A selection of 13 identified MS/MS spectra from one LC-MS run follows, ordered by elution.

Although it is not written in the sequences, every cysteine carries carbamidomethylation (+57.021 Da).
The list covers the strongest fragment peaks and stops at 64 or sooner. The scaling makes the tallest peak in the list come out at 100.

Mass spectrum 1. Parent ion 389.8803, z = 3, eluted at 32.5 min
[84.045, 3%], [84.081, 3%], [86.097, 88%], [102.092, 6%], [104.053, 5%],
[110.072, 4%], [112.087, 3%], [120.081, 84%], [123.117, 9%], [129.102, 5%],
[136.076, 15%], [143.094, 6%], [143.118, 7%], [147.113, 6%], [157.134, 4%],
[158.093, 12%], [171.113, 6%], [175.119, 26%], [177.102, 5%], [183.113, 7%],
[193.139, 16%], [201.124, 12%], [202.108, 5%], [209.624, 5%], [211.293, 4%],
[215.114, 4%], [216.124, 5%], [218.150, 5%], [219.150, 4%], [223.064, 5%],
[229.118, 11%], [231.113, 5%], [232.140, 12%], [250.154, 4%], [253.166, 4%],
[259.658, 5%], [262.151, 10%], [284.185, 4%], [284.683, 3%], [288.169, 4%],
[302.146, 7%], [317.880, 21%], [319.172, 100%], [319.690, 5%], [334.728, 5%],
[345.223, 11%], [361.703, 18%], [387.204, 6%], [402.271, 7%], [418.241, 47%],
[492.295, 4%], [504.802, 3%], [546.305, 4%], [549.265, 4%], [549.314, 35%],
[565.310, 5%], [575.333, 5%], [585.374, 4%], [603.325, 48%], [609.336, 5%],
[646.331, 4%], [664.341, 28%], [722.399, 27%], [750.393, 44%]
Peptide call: IREFGFVSGR
Posterior probability: 0.99
Calculated mass: 1166.6196 Da; Error: -0.5 ppm; Explained intensity: 60%; Source protein: Threonine synthase (thrC, Q0K9F9); Taxon: Cupriavidus necator
Labelled peaks: y3 319.17, Imm-L/I 86.10, Imm-F 120.08, b5 603.33, y4 418.24, b6 750.39, a6 722.40, y1 175.12, y1-NH3 158.09, y2 232.14, y3-NH3 302.15, a5 575.33, y4^2 209.62, y5 565.31, b2-NH3 253.17, y2-NH3 215.11, b4 546.31, Imm-E-H2O 84.05, Imm-R-NH3 112.09

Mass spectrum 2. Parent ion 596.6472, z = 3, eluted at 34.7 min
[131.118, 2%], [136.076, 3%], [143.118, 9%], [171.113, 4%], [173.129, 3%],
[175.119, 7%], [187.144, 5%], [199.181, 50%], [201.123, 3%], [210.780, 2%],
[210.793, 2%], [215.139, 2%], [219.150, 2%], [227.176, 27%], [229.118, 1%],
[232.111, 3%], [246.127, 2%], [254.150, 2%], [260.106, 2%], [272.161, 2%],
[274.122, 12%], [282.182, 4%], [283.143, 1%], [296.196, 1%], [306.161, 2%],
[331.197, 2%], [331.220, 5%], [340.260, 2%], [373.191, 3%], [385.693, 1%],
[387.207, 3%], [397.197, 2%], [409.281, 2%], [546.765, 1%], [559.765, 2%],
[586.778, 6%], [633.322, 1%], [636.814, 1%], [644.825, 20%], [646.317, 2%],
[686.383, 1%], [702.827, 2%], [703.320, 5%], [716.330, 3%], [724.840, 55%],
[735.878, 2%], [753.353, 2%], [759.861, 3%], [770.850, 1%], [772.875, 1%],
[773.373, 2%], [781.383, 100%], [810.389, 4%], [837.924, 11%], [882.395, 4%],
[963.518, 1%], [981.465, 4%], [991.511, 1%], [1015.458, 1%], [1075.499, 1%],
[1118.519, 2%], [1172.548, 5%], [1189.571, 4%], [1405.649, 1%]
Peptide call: IIICVPCGSTQVERR
Posterior probability: 0.99
Calculated mass: 1786.9182 Da; Error: +0.9 ppm; Explained intensity: 78%; Source protein: Cell shape-determining protein MreB (mreB, Q0KFF6); Taxon: Cupriavidus necator
Labelled peaks: y13^2 781.38, y12^2 724.84, a2 199.18, b2 227.18, y11^2 644.83, internal IC 274.12, y14^2 837.92, y1 175.12, y10-NH3^2 586.78, y2 331.22, y10-NH3 1172.55, y10 1189.57, internal ICV 373.19, internal CV-CO 232.11, internal VE-CO 201.12, internal IIC 387.21, y12-NH3^2 716.33, internal IC-CO 246.13, y13-NH3^2 13C 773.37, b3 340.26, internal CV 260.11, internal VE 229.12, y9^2 546.77, y13-NH3^2 772.88, y9-NH3 1075.50

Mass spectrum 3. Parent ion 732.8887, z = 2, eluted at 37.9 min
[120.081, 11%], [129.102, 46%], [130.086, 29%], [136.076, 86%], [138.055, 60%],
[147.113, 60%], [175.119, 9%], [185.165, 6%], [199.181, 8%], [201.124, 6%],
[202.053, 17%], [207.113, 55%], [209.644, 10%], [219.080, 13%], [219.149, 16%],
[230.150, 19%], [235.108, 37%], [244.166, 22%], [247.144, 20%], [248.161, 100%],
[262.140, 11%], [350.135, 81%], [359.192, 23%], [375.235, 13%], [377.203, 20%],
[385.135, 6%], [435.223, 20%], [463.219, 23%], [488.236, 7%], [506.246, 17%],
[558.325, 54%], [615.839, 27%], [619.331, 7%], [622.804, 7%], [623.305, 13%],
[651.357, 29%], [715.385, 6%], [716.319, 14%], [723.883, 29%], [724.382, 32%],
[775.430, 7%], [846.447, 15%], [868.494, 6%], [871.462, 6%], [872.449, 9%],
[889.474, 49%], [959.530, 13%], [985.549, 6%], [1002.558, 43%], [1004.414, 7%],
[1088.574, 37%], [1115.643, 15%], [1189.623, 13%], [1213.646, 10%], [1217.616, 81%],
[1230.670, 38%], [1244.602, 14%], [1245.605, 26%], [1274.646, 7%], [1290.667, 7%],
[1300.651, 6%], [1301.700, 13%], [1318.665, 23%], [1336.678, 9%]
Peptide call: YADLINRIEETK
Posterior probability: 0.99
Calculated mass: 1463.7620 Da; Error: +0.6 ppm; Explained intensity: 77%; Source protein: ATP synthase subunit alpha (atpA, Q0K5M5); Taxon: Cupriavidus necator
Labelled peaks: y2 248.16, Imm-Y 136.08, b3 350.14, b10 1217.62, y1 147.11, a2 207.11, y9^2 558.33, y7 889.47, y1-H2O 129.10, y8 1002.56, y10 1230.67, b2 235.11, b9 1088.57, p-NH3^2 724.38, y11^2 651.36, y1-NH3 130.09, p-H2O^2 723.88, y10^2 615.84, b4 463.22, b11 1318.67, y3-H2O 359.19, a4 435.22, y3 377.20, y2-H2O 230.15, y4 506.25, b7 846.45, y9 1115.64, b8 959.53, a10 1189.62, y11 1301.70, y10-NH3 1213.65, y7-NH3 872.45, y5 619.33, a11 1290.67, y6 775.43, y4-H2O 488.24, y7-H2O 871.46, b11-H2O 1300.65

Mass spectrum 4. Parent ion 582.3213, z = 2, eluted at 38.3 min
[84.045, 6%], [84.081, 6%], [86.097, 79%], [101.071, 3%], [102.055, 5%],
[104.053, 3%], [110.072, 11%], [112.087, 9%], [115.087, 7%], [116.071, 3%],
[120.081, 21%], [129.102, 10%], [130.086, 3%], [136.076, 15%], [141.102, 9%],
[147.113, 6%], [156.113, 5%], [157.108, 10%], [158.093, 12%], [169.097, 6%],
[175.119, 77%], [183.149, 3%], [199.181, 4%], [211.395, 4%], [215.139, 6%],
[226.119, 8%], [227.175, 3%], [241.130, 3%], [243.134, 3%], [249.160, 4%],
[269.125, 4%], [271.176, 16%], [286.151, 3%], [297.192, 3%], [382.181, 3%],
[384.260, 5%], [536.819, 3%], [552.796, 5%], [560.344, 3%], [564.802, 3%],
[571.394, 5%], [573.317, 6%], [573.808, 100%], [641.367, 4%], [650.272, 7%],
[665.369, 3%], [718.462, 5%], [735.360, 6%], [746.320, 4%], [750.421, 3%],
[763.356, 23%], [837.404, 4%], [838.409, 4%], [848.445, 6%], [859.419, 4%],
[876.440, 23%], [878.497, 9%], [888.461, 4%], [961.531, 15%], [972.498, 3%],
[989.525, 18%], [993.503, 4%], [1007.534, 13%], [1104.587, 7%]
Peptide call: RECFGILLR
Posterior probability: 0.99
Calculated mass: 1162.6281 Da; Error: -0.0 ppm; Explained intensity: 74%; Source protein: Leucine--tRNA ligase (leuS, Q0K707); Taxon: Cupriavidus necator
Labelled peaks: p-NH3^2 573.81, Imm-L/I 86.10, y1 175.12, b7 876.44, b6 763.36, Imm-F 120.08, b8 989.53, y2-NH3 271.18, a8 961.53, y8 1007.53, y1-NH3 158.09, y1-H2O 157.11, Imm-R-NH3 112.09, y7 878.50, b5 650.27, a6 735.36, a7 848.45, p-H2O^2 573.32, Imm-E-H2O 84.05, y3-NH3 384.26, Imm-E 102.06, y5 571.39, y6 718.46, internal IL-CO 199.18, b7-NH3 859.42, b2-NH3 269.13, b2 286.15, b8-NH3 972.50, b6^2 382.18, internal IL 227.18

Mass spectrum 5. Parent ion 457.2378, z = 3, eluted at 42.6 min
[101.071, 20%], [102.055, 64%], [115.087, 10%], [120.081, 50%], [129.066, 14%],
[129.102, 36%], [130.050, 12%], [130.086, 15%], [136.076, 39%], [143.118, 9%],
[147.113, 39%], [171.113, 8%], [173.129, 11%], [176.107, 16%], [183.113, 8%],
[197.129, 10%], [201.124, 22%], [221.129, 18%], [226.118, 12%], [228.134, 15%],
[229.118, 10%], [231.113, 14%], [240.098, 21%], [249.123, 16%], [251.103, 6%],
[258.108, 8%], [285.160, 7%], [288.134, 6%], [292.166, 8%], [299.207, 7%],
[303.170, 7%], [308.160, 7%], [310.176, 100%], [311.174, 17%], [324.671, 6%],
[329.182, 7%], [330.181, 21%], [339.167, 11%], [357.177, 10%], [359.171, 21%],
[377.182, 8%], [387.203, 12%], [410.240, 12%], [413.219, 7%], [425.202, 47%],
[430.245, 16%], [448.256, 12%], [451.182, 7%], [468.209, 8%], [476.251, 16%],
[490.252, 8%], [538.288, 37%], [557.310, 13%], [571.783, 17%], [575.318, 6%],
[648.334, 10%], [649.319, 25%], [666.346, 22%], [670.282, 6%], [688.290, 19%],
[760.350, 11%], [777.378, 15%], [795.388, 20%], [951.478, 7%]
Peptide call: FTVAGVEQIDYK
Posterior probability: 0.99
Calculated mass: 1368.6925 Da; Error: -0.7 ppm; Explained intensity: 76%; Source protein: Small ribosomal subunit protein bS18 (rpsR, Q0K9E7); Taxon: Cupriavidus necator
Labelled peaks: y2 310.18, Imm-E 102.06, Imm-F 120.08, y3 425.20, y1 147.11, Imm-Y 136.08, y4 538.29, y1-H2O 129.10, y5-NH3 649.32, y5 666.35, internal TV 201.12, internal EQ-H2O 240.10, b3-H2O 330.18, y6 795.39, Imm-Q 101.07, a2 221.13, b5 476.25, b2 249.12, y6-H2O 777.38, internal VAG 228.13, y1-NH3 130.09, internal AG 129.07, b2-H2O 231.11, b6-H2O 557.31, a5 448.26, internal TV-CO 173.13, internal VEQ-H2O 339.17, internal VEQ 357.18, internal VE 229.12, y5-H2O 648.33, internal VA-CO 143.12, y2-H2O 292.17, internal VA 171.11, internal EQ 258.11, internal TV-H2O 183.11, y8 951.48, internal TVAG 329.18, y5-H2O^2 324.67, b6 575.32

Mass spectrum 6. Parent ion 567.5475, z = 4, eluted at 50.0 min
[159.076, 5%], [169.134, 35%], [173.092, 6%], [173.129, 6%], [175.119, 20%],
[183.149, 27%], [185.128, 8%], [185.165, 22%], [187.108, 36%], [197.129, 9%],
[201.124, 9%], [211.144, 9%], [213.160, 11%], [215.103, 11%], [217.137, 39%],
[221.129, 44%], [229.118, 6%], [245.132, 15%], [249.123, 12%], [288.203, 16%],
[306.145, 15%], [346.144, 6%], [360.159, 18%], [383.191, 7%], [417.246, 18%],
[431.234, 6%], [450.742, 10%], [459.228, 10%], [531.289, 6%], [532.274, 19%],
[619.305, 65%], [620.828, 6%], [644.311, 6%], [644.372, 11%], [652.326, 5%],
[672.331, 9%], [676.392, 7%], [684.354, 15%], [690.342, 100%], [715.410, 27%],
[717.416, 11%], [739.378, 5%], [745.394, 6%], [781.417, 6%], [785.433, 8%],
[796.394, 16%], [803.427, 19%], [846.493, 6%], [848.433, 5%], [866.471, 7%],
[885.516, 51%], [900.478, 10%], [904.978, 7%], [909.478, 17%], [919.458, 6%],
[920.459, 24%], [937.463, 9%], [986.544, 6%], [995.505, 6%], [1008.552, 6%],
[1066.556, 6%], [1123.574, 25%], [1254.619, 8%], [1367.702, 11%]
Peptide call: IMDVLGRPIDEAGPIASDELR
Posterior probability: 0.99
Calculated mass: 2266.1627 Da; Error: -0.8 ppm; Explained intensity: 57%; Source protein: ATP synthase subunit beta (atpD, Q0K5M7); Taxon: Cupriavidus necator
Labelled peaks: y6 690.34, y5 619.31, a2 217.14, internal DV-CO 187.11, internal PI-CO 183.15, internal VL-CO 185.17, y1 175.12, y7 803.43, y4 532.27, y3 417.25, b3 360.16, y2 288.20, b13^2 684.35, b2 245.13, internal VL 213.16, b13 1367.70, internal DV 215.10, y8 900.48, b4 459.23, y8^2 450.74, internal PI 211.14, internal ID-CO 201.12, y6-H2O 672.33, b7 785.43, internal IA 185.13, y17^2 904.98, a4 431.23, internal ID 229.12, internal MDV 346.14, internal AS 159.08, y16^2 848.43

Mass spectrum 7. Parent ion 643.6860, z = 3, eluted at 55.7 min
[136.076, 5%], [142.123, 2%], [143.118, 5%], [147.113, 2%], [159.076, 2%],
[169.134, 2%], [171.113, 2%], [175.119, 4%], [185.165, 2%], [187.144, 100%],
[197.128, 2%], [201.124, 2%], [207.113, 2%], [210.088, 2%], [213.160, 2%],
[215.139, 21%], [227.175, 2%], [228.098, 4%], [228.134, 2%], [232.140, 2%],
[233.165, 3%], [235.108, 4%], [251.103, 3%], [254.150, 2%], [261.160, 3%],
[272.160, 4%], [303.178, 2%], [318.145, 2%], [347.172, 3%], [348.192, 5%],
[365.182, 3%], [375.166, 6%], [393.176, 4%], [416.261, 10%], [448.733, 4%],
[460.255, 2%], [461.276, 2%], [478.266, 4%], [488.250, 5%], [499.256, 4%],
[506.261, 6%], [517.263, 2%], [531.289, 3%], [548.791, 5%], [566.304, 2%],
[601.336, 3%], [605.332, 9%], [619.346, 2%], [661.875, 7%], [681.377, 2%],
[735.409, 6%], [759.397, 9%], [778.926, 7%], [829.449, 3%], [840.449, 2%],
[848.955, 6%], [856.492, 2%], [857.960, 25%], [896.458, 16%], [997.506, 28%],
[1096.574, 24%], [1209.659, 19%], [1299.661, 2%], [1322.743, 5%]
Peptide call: TLGTSFIIVTHDLDLAGR
Posterior probability: 0.99
Calculated mass: 1928.0367 Da; Error: -0.3 ppm; Explained intensity: 85%; Source protein: Lipoprotein-releasing system ATP-binding protein LolD (lolD, Q0KCF6); Taxon: Cupriavidus necator
Labelled peaks: a2 187.14, y9 997.51, y16^2 857.96, y10 1096.57, b2 215.14, y11 1209.66, y8 896.46, y4 416.26, y11^2 605.33, y7 759.40, y12^2 661.88, y14^2 778.93, y16-H2O^2 848.96, y13^2 735.41, internal LG-CO 143.12, y12 1322.74, internal SFI 348.19, y10^2 548.79, y9^2 499.26, internal GTSF 393.18, b3 272.16, y8^2 448.73, y1 175.12, internal SF 235.11, y15^2 829.45, internal FI 261.16, y5 531.29, internal FI-CO 233.17, internal GT 159.08, internal IV-CO 185.17, y3 303.18, internal SF-CO 207.11, internal IV 213.16, internal SFII 461.28, b3-H2O 254.15, internal VT 201.12, internal II 227.18, internal LG 171.11, y2 232.14, b16-H2O^2 840.45, b2-H2O 197.13

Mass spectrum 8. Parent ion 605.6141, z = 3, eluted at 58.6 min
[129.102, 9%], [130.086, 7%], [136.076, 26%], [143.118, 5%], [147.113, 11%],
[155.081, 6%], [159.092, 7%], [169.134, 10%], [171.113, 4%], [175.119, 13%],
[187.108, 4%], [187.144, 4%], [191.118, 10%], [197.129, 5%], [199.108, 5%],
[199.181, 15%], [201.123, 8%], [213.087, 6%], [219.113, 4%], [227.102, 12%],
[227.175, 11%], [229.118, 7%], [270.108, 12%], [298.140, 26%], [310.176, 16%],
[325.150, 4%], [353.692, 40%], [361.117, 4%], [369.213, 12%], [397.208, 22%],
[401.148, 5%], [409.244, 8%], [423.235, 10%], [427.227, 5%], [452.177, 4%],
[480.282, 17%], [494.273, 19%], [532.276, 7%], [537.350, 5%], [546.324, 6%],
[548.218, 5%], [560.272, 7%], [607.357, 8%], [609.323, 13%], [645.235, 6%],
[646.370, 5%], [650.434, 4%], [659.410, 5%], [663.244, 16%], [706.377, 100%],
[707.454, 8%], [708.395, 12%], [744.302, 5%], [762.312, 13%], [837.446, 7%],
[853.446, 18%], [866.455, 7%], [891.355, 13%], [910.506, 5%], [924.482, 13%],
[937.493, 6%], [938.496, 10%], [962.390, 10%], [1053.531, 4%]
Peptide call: GPDMFDVEAFPEAVYK
Posterior probability: 0.99
Calculated mass: 1813.8233 Da; Error: -1.6 ppm; Explained intensity: 69%; Source protein: Polyisoprenoid-binding protein (H16_A3121, Q0K725); Taxon: Cupriavidus necator
Labelled peaks: y6 706.38, y6^2 353.69, Imm-Y 136.08, internal PEA 298.14, internal PEAV 397.21, y7 853.45, y4 480.28, y2 310.18, b6 663.24, b7 762.31, b8 891.36, y8 924.48, y5 609.32, b3 270.11, internal PE 227.10, y1 147.11, b9 962.39, internal AF-CO 191.12, y1-H2O 129.10, y3 409.24, internal VE-CO 201.12, internal PEAVY 560.27, internal VE 229.12, y1-NH3 130.09, internal PD 213.09, b6-H2O 645.24, b2 155.08, b4 401.15, b5 548.22, b7-H2O 744.30, y7^2 427.23, internal PE-CO 199.11, internal AV-CO 143.12, internal AF 219.11, y9 1053.53, internal AV 171.11

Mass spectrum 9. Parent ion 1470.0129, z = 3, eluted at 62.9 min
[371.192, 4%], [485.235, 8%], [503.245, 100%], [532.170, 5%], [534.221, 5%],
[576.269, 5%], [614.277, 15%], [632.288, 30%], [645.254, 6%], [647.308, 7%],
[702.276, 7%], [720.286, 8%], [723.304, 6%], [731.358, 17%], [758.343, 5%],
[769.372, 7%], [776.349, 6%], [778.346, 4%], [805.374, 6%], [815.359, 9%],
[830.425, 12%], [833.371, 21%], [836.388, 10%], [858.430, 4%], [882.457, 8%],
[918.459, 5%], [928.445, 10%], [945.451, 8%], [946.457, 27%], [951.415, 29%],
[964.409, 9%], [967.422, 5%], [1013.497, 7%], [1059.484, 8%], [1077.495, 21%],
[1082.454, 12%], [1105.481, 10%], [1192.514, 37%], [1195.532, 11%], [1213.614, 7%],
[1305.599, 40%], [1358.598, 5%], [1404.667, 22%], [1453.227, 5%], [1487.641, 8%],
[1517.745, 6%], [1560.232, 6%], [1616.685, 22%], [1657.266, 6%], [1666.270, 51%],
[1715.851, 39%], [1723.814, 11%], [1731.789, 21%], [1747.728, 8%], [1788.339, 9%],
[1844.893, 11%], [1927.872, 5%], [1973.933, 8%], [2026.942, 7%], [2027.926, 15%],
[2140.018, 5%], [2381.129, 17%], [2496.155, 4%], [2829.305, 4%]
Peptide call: GIEASDM[Oxidation]LLMPDSNTAHIDPFYEEPTLVLSCDVVEPSDGK
Posterior probability: 0.99
Calculated mass: 4407.0120 Da; Error: +1.1 ppm; Explained intensity: 74%; Source protein: Glutamine synthetase (glnA1, Q0K990); Taxon: Cupriavidus necator
Labelled peaks: y5 503.25, y30^2 1666.27, y12 1305.60, y16 1715.85, y11 1192.51, y6 632.29, b9 946.46, y13 1404.67, b10 1077.50, y31^2 1731.79, b8 833.37, y7 731.36, y21 2381.13, y6-H2O 614.28, y8 830.43, y17 1844.89, y10 1105.48, b9-H2O 928.45, y32^2 1788.34, b8-H2O 815.36, b7 720.29, y5-H2O 485.24, b10-H2O 1059.48, b9-CH4SO 882.46, y9 945.45, y18 1973.93, b7-H2O 702.28, b10-CH4SO 1013.50, b8-CH4SO 769.37, y14 1517.75, a8 805.37, y28^2 1560.23, y30-H2O^2 1657.27, a9 918.46, b13-H2O 1358.60, y22 2496.16, b4 371.19, y16^2 858.43

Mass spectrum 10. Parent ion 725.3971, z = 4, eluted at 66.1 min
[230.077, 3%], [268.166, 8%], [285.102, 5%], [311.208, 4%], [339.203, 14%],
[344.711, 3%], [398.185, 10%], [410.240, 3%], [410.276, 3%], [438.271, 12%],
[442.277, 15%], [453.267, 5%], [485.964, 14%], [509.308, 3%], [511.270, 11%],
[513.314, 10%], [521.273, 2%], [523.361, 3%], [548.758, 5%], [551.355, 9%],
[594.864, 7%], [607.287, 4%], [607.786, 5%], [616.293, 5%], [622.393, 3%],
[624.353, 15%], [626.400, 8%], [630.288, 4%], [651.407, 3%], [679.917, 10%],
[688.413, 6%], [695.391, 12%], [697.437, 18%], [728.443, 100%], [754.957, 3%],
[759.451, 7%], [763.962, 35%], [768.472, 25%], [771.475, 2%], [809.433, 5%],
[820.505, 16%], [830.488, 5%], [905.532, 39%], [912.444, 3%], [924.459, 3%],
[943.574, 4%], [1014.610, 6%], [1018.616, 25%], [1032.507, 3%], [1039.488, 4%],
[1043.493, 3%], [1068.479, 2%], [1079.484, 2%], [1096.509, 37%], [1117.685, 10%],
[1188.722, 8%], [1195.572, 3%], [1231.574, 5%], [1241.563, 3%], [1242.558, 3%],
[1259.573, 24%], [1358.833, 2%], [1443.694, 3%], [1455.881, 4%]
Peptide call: M[Oxidation]HILLANDDGYLAPGLAVLHAALAPLGR
Posterior probability: 0.99
Calculated mass: 2897.5586 Da; Error: +0.3 ppm; Explained intensity: 87%; Source protein: 5'-nucleotidase SurE (surE, Q0K950); Taxon: Cupriavidus necator
Labelled peaks: y15^2 728.44, y9 905.53, b10 1096.51, y16^2 763.96, y10 1018.62, y8 768.47, b11 1259.57, y7 697.44, y17^2 820.51, b5 624.35, y4 442.28, internal LAPG 339.20, y15^3 485.96, b6 695.39, internal PGLAV 438.27, b4 511.27, y14^2 679.92, y5 513.31, y11 1117.69, b3 398.19, internal PGLAVL 551.36, y12 1188.72, internal PGL 268.17, y6 626.40, y12^2 594.86, b2 285.10, b10^2 548.76, a11 1231.57, b7 809.43, y9^2 453.27, y15 1455.88, b9 1039.49, b11^2 630.29, y13^2 651.41, b11-H2O 13C 1242.56, b11-CH4SO 1195.57, b11-H2O 1241.56, b10-CH4SO 1032.51, internal ND 230.08, b8 924.46, b13 1443.69, b10-NH3 1079.48, y14 1358.83

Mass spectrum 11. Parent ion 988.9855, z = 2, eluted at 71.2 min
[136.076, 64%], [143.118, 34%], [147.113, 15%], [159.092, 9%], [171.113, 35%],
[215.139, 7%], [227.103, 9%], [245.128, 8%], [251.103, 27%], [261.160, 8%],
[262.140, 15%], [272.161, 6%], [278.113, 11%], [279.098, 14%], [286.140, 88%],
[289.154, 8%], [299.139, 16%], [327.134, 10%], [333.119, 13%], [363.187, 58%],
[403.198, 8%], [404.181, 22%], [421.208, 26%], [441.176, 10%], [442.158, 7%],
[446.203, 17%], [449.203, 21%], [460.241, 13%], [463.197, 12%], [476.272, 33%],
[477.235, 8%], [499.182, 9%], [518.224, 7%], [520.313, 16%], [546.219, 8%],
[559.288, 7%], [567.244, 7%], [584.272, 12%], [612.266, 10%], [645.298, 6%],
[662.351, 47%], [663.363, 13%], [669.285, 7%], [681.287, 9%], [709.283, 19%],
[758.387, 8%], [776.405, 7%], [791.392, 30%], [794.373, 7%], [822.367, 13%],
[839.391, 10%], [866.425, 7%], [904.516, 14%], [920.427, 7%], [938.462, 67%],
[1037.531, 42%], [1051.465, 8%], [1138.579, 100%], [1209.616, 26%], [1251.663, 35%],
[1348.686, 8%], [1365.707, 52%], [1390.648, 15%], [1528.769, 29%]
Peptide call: GLDYYNLTVFEWITDK
Posterior probability: 0.99
Calculated mass: 1975.9567 Da; Error: -0.2 ppm; Explained intensity: 77%; Source protein: Histidine--tRNA ligase (hisS, Q0K963); Taxon: Cupriavidus necator
Labelled peaks: y9 1138.58, b3 286.14, y7 938.46, Imm-Y 136.08, y3 363.19, y11 1365.71, y5 662.35, y8 1037.53, b2 171.11, y10 1251.66, a2 143.12, y4 476.27, y6 791.39, y12 1528.77, internal DY-CO 251.10, a4 421.21, b4 449.20, b6-NH3 709.28, internal YY-CO 299.14, y1 147.11, y2 262.14, internal DY 279.10, b7-NH3 822.37, a5 584.27, internal FEW 463.20, internal YN 278.11, b5 612.27, b7 839.39, internal YYN 441.18, internal YY 327.13, Imm-W 159.09, internal TVFE 477.24, y11-NH3 1348.69, internal DYY 442.16, internal LT 215.14

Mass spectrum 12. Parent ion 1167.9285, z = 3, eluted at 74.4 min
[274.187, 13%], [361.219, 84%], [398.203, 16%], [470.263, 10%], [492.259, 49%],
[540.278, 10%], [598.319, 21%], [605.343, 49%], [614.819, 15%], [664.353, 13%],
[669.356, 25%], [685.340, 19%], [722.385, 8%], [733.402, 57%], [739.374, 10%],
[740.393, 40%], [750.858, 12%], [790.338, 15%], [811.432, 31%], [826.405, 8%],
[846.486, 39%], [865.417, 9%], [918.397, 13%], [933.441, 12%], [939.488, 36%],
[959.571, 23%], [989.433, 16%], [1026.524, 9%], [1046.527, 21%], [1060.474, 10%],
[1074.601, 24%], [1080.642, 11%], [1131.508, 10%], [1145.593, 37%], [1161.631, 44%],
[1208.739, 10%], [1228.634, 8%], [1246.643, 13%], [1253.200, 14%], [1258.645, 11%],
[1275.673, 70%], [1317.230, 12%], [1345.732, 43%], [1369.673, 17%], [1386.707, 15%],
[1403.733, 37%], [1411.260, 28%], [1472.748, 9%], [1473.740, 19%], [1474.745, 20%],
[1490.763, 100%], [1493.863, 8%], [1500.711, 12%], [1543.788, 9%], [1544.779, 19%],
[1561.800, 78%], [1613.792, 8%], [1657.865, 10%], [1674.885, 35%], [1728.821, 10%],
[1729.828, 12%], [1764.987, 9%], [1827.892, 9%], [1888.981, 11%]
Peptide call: LSPTAQAAAQSTNQMLDVLASQNSDLLQLMSVR
Posterior probability: 0.99
Calculated mass: 3500.7603 Da; Error: +1.0 ppm; Explained intensity: 75%; Source protein: Conjugal transfer protein TrbJ (trbJ, Q7WWX9); Taxon: Cupriavidus necator
Labelled peaks: y13 1490.76, y3 361.22, y14 1561.80, y11 1275.67, y6 733.40, y5 605.34, y4 492.26, y10 1161.63, b8 740.39, y7 846.49, y12 1403.73, b10 939.49, y15 1674.89, b9 811.43, b7 669.36, y9 1074.60, y8 959.57, b6 598.32, y13-NH3 13C 1474.75, y14-NH3 1544.78, y13-NH3 1473.74, b14 1369.67, internal PTAQ 398.20, y12-NH3 1386.71, y2 274.19, b17 13C 1729.83, b15 1500.71, y11-NH3 1258.65, y17 1888.98, b17 1728.82, b5 470.26, internal PTAQAA 540.28, y15-NH3 1657.87, b11 1026.52, y14-H2O 1543.79, b18 1827.89, y13-H2O 1472.75, b8-H2O 722.39, b16 1613.79

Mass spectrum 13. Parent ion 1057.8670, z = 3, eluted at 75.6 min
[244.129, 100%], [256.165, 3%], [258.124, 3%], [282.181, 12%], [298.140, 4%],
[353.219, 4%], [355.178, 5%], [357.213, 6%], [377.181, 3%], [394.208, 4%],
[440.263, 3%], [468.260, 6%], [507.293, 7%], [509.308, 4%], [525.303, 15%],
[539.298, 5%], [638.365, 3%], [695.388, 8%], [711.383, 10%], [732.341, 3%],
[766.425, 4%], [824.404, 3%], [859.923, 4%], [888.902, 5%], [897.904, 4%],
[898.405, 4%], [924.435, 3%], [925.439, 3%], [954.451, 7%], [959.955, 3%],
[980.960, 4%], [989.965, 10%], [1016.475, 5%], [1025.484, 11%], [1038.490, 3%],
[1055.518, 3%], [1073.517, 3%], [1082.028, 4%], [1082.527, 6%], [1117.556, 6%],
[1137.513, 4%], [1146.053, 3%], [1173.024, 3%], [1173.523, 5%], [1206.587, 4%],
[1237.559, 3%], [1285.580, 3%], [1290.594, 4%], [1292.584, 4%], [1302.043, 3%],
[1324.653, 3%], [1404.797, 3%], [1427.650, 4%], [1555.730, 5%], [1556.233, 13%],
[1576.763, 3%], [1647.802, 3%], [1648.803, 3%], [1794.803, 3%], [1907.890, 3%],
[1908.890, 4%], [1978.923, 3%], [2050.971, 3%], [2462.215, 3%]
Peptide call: AEMPSTSPYHLATSYSALAALAGVAWPALPGA
Posterior probability: 0.90
Calculated mass: 3170.5747 Da; Error: +1.4 ppm; Explained intensity: 60%; Source protein: Mannose-6-phosphate isomerase (H16_B1152, Q0K231); Taxon: Cupriavidus necator
Labelled peaks: y3 244.13, y6 525.30, internal PAL 282.18, b20^2 1025.48, y7 711.38, b19^2 989.97, b18^2 954.45, y4 357.21, b21^2 13C 1082.53, internal WPAL 468.26, internal AWP 355.18, b20-H2O^2 1016.48, b17-H2O^2 888.90, b17^2 13C 898.41, b21^2 1082.03, b18 13C 1908.89, b19-H2O^2 980.96, b17^2 897.90, b23^2 1146.05, b18 1907.89, b19 1978.92, b12 1285.58, internal AW 258.12, b17 1794.80, internal ALA 256.17

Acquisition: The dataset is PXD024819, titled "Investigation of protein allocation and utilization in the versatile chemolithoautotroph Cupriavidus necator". The sample was taken from Cupriavidus necator H16. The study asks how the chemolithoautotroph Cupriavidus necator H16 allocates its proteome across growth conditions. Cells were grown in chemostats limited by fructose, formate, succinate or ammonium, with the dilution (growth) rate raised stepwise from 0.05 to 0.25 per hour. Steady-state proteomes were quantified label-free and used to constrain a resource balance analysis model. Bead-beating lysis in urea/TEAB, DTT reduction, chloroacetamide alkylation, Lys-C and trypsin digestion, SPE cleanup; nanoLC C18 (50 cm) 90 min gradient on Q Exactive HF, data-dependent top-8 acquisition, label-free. Enzymatic digestion was performed using trypsin. Fragment spectra were generated by HCD and measured on Q Exactive HF.